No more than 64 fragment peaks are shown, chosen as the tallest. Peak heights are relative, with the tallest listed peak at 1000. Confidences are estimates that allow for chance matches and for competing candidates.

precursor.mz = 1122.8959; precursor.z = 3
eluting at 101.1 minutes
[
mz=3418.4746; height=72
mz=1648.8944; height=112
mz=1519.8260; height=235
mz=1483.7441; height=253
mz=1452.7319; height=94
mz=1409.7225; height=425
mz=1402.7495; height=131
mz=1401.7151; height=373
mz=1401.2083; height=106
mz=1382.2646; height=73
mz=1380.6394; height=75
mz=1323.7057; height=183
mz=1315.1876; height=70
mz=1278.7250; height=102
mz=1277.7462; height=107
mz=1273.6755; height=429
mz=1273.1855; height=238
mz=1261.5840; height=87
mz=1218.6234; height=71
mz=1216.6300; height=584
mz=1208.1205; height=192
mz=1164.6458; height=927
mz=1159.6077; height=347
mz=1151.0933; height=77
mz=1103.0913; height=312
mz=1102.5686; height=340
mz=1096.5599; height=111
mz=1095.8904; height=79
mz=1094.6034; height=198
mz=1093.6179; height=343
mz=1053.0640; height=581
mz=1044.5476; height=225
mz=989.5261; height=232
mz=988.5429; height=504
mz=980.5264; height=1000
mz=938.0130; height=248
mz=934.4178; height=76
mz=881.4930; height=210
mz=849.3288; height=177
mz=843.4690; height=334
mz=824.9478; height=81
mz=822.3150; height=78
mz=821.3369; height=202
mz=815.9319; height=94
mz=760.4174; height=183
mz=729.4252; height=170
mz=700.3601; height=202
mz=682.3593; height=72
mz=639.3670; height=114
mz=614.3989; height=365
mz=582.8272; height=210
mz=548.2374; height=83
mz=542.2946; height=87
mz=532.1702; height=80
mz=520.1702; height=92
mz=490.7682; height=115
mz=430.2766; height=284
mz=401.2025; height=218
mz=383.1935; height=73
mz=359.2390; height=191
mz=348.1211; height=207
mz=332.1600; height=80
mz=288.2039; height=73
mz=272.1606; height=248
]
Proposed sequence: SLAEM(+15.99)GDTLNNVETNLQNQIAIHNDAIAALR via the M+1 peak
Estimated confidence: 90%
Not ruled out: none
Formula: C140H233N43O51S
Calculated mass: 3364.6681 Da
Explained intensity: 72%
Observed mass: 3365.666 Da (M+1 peak)
Order not shown by the fragments: S1-A3, G6-D7, N11-V12, N15-Q17, N18-Q19, A26-I27, L30-R31
Peak annotations: {"b3": 272.16, "y2": 288.20, "internal AEM(+15.99)": 348.12, "y3": 359.24, "b4-H2O": 383.19, "b4": 401.20, "y4": 430.28, "y9(2+)": 490.77, "b5": 548.24, "y11(2+)": 582.83, "y6": 614.40, "y12(2+)": 639.37, "y7": 729.43, "y14(2+)": 760.42, "y15-NH3(2+)": 815.93, "b8": 821.34, "y8": 843.47, "b9": 934.42, "y17(2+)": 938.01, "y9": 980.53, "y18(2+)": 988.54, "y19-NH3(2+)": 1044.55, "y19(2+)": 1053.06, "y10": 1093.62, "y21-NH3(2+)": 1151.09, "y21(2+)": 1159.61, "y11": 1164.65, "y22-NH3(2+)": 1208.12, "y22(2+)": 1216.63, "b12": 1261.58, "y23(2+)": 1273.19, "y12": 1277.75, "y24-NH3(2+)": 1315.19, "y24(2+)": 1323.71, "y26-NH3(2+)": 1401.21, "y26-NH3(2+) iso1": 1401.72, "y26(2+)": 1409.72, "y14": 1519.83}

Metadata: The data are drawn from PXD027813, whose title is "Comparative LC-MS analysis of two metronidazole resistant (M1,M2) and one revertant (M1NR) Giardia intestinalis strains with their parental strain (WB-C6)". Biological source: Giardia lamblia ATCC 50803. Trophozoites grown to 80% confluence in TYI-S-33, PBS-washed pellets lysed in octyl glucopyranoside/6 M urea, reduced, alkylated, on-filter trypsin digest; label-free 150 min C18 reversed-phase gradient on Q Exactive Plus Orbitrap. Experimental condition: material: trophozoite cells; medium: TYI-S-33; strain: WB-C6; genotype: parental, metronidazole sensitive. Protease for the digest: trypsin. Peptides were fragmented with HCD and the spectra were recorded on Q Exactive Plus.